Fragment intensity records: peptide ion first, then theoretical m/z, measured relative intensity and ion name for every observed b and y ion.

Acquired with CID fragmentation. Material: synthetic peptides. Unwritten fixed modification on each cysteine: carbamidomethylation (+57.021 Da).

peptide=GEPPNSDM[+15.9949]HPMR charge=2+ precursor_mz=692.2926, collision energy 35
284.1241, 15 (b(3)); 381.1768, 25 (b(4)); 403.2122, 121 (y(3));
445.1864, 16 (y(7)^2); 495.2198, 37 (b(5)); 502.2079, 47 (y(8)^2);
540.2711, 195 (y(4)); 550.7343, 46 (y(9)^2); 582.2518, 57 (b(6));
599.2606, 10000 (y(10)^2); 663.7819, 57 (y(11)^2); 687.3065, 73 (y(5));
802.3334, 27 (y(6)); 844.3141, 58 (b(8)); 889.3655, 28 (y(7));
981.3730, 116 (b(9)); 1003.4084, 14 (y(8)); 1100.4612, 168 (y(9));
1197.5139, 38 (y(10))

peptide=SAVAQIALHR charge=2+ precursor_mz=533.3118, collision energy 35
159.0764, 443 (b(2)); 175.1190, 1289 (y(1)); 258.1448, 2808 (b(3));
305.1952, 100 (y(5)^2); 312.1779, 3411 (y(2)); 329.1819, 1583 (b(4));
425.2619, 4846 (y(3)); 446.2560, 972 (b(9)^2); 454.2773, 8374 (y(8)^2);
457.2405, 1206 (b(5)); 489.7958, 972 (y(9)^2); 496.2990, 10000 (y(4));
570.3246, 1432 (b(6)); 609.3831, 8428 (y(5)); 641.3617, 1215 (b(7));
737.4417, 6895 (y(6)); 754.4457, 782 (b(8)); 808.4788, 7144 (y(7));
891.5047, 2125 (b(9)); 907.5472, 1005 (y(8)); 978.5844, 8 (y(9))

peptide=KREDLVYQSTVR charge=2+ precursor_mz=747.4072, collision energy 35
274.1874, 328 (y(2)); 285.2033, 772 (b(2)); 371.2163, 693 (b(6)^2);
375.2350, 461 (y(3)); 377.1981, 167 (y(6)^2); 414.2459, 613 (b(3));
462.2671, 783 (y(4)); 483.2744, 507 (y(8)^2); 529.2729, 7363 (b(4));
540.7878, 122 (y(9)^2); 560.2933, 479 (b(9)^2); 590.3256, 1155 (y(5));
605.3091, 161 (y(10)^2); 610.8171, 263 (b(10)^2); 642.3569, 803 (b(5));
660.3513, 484 (b(11)^2); 683.3597, 10000 (y(11)^2); 741.4254, 488 (b(6));
753.3890, 1346 (y(6)); 852.4574, 2247 (y(7)); 904.4887, 505 (b(7));
965.5414, 9927 (y(8)); 1032.5472, 1144 (b(8)); 1080.5684, 1677 (y(9));
1119.5793, 251 (b(9)); 1209.6110, 2153 (y(10)); 1220.6270, 288 (b(10));
1319.6954, 1244 (b(11)); 1365.7122, 34 (y(11))

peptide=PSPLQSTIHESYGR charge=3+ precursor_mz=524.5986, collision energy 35
175.1190, 7 (y(1)); 185.0921, 737 (b(2)); 198.1055, 4 (y(3)^2);
232.1404, 25 (y(2)); 282.1448, 18 (b(3)); 374.6723, 521 (y(6)^2);
395.2037, 125 (y(3)); 395.2289, 125 (b(4)); 431.2143, 131 (y(7)^2);
481.2587, 304 (b(9)^2); 482.2358, 373 (y(4)); 545.7800, 78 (b(10)^2);
589.2834, 701 (y(10)^2); 589.2960, 701 (b(11)^2); 610.3195, 12 (b(6));
611.2784, 446 (y(5)); 645.8255, 402 (y(11)^2); 670.8277, 20 (b(12)^2);
694.3519, 10000 (y(12)^2); 711.3672, 42 (b(7)); 737.8679, 1686 (y(13)^2);
748.3373, 383 (y(6)); 824.4512, 54 (b(8)); 861.4213, 101 (y(7));
961.5101, 4 (b(9)); 962.4690, 48 (y(8)); 1049.5011, 79 (y(9));
1177.5596, 45 (y(10)); 1177.5848, 45 (b(11)); 1290.6437, 4 (y(11))

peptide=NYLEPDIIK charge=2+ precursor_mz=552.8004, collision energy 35
260.1969, 220 (y(2)); 278.1135, 3108 (b(2)); 293.1840, 32 (y(5)^2);
373.2809, 244 (y(3)); 391.1976, 3027 (b(3)); 414.2473, 118 (y(7)^2);
488.3079, 60 (y(4)); 495.7790, 891 (y(8)^2); 520.2402, 1943 (b(4));
585.3607, 3792 (y(5)); 617.2930, 26 (b(5)); 714.4033, 5322 (y(6));
732.3199, 48 (b(6)); 827.4873, 10000 (y(7)); 845.4039, 293 (b(7));
958.4880, 381 (b(8)); 990.5506, 47 (y(8))

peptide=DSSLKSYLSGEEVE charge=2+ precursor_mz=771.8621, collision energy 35
247.1288, 400 (y(2)); 290.0983, 83 (b(3)); 376.1714, 324 (y(3));
391.1900, 65 (b(7)^2); 403.1823, 944 (b(4)); 491.2480, 27 (b(9)^2);
505.2140, 183 (y(4)); 531.2773, 500 (b(5)); 562.2355, 703 (y(5));
584.2800, 869 (b(11)^2); 618.3093, 486 (b(6)); 627.3167, 358 (y(11)^2);
649.2675, 10000 (y(6)); 670.8326, 471 (y(12)^2); 698.3356, 8755 (b(13)^2);
714.3486, 1846 (y(13)^2); 762.3516, 1821 (y(7)); 781.3727, 619 (b(7));
894.4567, 4907 (b(8)); 925.4149, 388 (y(8)); 981.4888, 1827 (b(9));
1012.4470, 721 (y(9)); 1038.5103, 326 (b(10)); 1140.5419, 586 (y(10));
1167.5529, 1223 (b(11)); 1253.6260, 84 (y(11)); 1296.5955, 2358 (b(12));
1340.6580, 27 (y(12)); 1395.6638, 427 (b(13)); 1427.6901, 8 (y(13))

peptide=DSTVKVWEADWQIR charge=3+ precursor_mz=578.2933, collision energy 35
175.1190, 297 (y(1)); 203.0663, 172 (b(2)); 288.2030, 673 (y(2));
301.6741, 403 (y(4)^2); 304.1139, 96 (b(3)); 359.1876, 415 (y(5)^2);
394.7061, 812 (y(6)^2); 403.1823, 206 (b(4)); 416.2616, 1238 (y(3));
459.2274, 274 (y(7)^2); 473.2375, 479 (b(8)^2); 508.7560, 881 (b(9)^2);
531.2773, 81 (b(5)); 552.2671, 303 (y(8)^2); 566.2695, 10000 (b(10)^2);
602.3409, 1433 (y(4)); 630.3457, 248 (b(6)); 659.3091, 598 (b(11)^2);
665.8488, 751 (y(10)^2); 715.3830, 1039 (y(11)^2); 717.3679, 1414 (y(5));
723.3384, 718 (b(12)^2); 765.9068, 2300 (y(12)^2); 779.8804, 970 (b(13)^2);
788.4050, 983 (y(6)); 809.4229, 53 (y(13)^2); 816.4250, 326 (b(7));
917.4476, 204 (y(7)); 945.4677, 478 (b(8)); 1016.5048, 141 (b(9));
1131.5317, 256 (b(10)); 1202.5953, 5 (y(9)); 1317.6110, 42 (b(11))

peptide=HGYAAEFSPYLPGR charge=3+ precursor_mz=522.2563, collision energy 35
165.1002, 70 (y(3)^2); 175.1190, 65 (y(1)); 195.0876, 38 (b(2));
215.0977, 18 (b(4)^2); 221.6423, 24 (y(4)^2); 232.1404, 76 (y(2));
303.1739, 79 (y(5)^2); 315.1375, 103 (b(6)^2); 329.1932, 1500 (y(3));
351.7003, 10000 (y(6)^2); 358.1510, 17 (b(3)); 388.6718, 1256 (b(7)^2);
395.2163, 1647 (y(7)^2); 429.1881, 186 (b(4)); 432.1878, 6172 (b(8)^2);
442.2773, 1923 (y(4)); 468.7505, 648 (y(8)^2); 480.7141, 197 (b(9)^2);
500.2252, 334 (b(5)); 533.2719, 21 (y(9)^2); 562.2458, 727 (b(10)^2);
604.3090, 108 (y(11)^2); 605.3406, 817 (y(5)); 618.7878, 966 (b(11)^2);
629.2678, 1250 (b(6)); 667.3142, 103 (b(12)^2); 685.8406, 91 (y(12)^2);
695.8250, 71 (b(13)^2); 702.3933, 5137 (y(6)); 714.3513, 16 (y(13)^2);
776.3362, 1677 (b(7)); 789.4254, 414 (y(7)); 863.3682, 3364 (b(8));
936.4938, 27 (y(8)); 1123.4844, 87 (b(10)); 1236.5684, 81 (b(11))

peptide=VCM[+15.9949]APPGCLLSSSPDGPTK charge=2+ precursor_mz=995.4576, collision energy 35
345.2133, 48 (y(3)); 402.2347, 1338 (y(4)); 407.1418, 565 (b(3));
438.2089, 4 (y(9)^2); 478.1789, 2021 (b(4)); 517.2617, 85 (y(5));
551.2930, 43 (y(11)^2); 575.2316, 472 (b(5)); 614.3144, 2054 (y(6));
672.2844, 117 (b(6)); 701.3464, 1543 (y(7)); 708.3454, 69 (y(14)^2);
729.3058, 298 (b(7)); 756.8718, 9941 (y(15)^2); 788.3785, 1165 (y(8));
792.3903, 703 (y(16)^2); 865.9080, 909 (y(17)^2); 875.4105, 3018 (y(9));
889.3365, 921 (b(8)); 945.9233, 706 (y(18)^2); 988.4946, 511 (y(10));
1002.4205, 115 (b(9)); 1101.5786, 1099 (y(11)); 1115.5046, 2456 (b(10));
1202.5366, 850 (b(11)); 1261.6093, 561 (y(12)); 1289.5687, 736 (b(12));
1318.6307, 443 (y(13)); 1376.6007, 1302 (b(13)); 1415.6835, 2001 (y(14));
1473.6534, 21 (b(14)); 1512.7363, 10000 (y(15)); 1583.7734, 1273 (y(16));
1588.6804, 900 (b(15)); 1645.7019, 157 (b(16)); 1730.8088, 217 (y(17));
1843.8024, 108 (b(18))

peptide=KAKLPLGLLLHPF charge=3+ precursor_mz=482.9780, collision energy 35
166.0863, 304 (y(1)); 200.1394, 155 (b(2)); 221.1628, 28 (b(4)^2);
257.1446, 50 (y(4)^2); 263.1390, 6377 (y(2)); 269.6892, 118 (b(5)^2);
313.6867, 545 (y(5)^2); 326.2312, 1970 (b(6)^2); 328.2343, 120 (b(3));
354.7420, 684 (b(7)^2); 370.2287, 249 (y(6)^2); 398.7394, 169 (y(7)^2);
400.1979, 673 (y(3)); 411.2840, 2983 (b(8)^2); 441.3184, 626 (b(4));
455.2815, 403 (y(8)^2); 467.8260, 3286 (b(9)^2); 503.8078, 395 (y(9)^2);
513.2820, 3167 (y(4)); 524.3680, 408 (b(10)^2); 538.3712, 164 (b(5));
560.3499, 227 (y(10)^2); 592.8975, 10000 (b(11)^2); 624.3973, 733 (y(11)^2);
626.3661, 3677 (y(5)); 651.4552, 451 (b(6)); 659.9159, 3137 (y(12)^2);
708.4767, 373 (b(7)); 739.4501, 597 (y(6)); 796.4716, 2986 (y(7));
821.5607, 210 (b(8)); 909.5557, 107 (y(8)); 934.6448, 4 (b(9));
1006.6084, 198 (y(9)); 1047.7289, 167 (b(10)); 1119.6925, 85 (y(10))